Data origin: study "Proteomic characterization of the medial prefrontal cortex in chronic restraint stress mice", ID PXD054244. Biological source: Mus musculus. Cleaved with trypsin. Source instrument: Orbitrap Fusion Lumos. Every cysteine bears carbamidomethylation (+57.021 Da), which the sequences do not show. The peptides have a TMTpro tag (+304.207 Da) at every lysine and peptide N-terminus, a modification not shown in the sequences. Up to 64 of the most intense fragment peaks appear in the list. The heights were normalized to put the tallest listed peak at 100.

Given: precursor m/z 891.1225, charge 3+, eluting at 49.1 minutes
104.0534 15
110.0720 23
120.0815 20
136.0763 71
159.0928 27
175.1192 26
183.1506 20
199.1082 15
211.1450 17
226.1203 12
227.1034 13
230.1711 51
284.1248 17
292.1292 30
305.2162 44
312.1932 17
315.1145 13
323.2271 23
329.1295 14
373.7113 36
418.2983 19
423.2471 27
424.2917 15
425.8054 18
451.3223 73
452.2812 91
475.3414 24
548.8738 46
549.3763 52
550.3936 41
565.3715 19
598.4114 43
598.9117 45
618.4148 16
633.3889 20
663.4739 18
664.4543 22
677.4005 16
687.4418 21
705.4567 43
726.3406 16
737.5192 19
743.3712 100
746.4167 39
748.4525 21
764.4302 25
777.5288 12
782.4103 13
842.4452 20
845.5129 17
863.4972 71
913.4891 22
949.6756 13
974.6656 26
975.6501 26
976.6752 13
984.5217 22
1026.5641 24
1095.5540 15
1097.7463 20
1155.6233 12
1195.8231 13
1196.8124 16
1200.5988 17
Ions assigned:
- imm M, 104.0534
- imm F, 120.0815
- imm Y, 136.0763
- y1, 175.1192
- int(PGE), 284.1248
- whole tag, 305.2162
- a1, 424.2917
- b1, 452.2812
- b3, 677.4005
- y7-NH3, 726.3406
- y7, 743.3712
- b4-H2O, 746.4167
- b4, 764.4302
- y8, 842.4452
- b5, 863.4972
- y9, 913.4891
- y10, 984.5217
- b6, 1026.5641
- y11-H2O, 1095.5540
- y12, 1200.5988
Likeliest peptide: FPQSVYQMSVSEAAVPGEEVGR 99%
Modified residues: only the fixed ones
Monoisotopic mass: 2670.3284 Da
Precursor error: +6.5 ppm
Matched intensity: 39%
Bond coverage: 11 of 21
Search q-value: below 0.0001
Source protein: Cadherin-11 (Cdh11, P55288)
Taxon: Mus musculus
Neutral mass: 2670.346 Da
Stretches of unproven order: P2-Q3, Q7-V10, S11-E12, P16-G21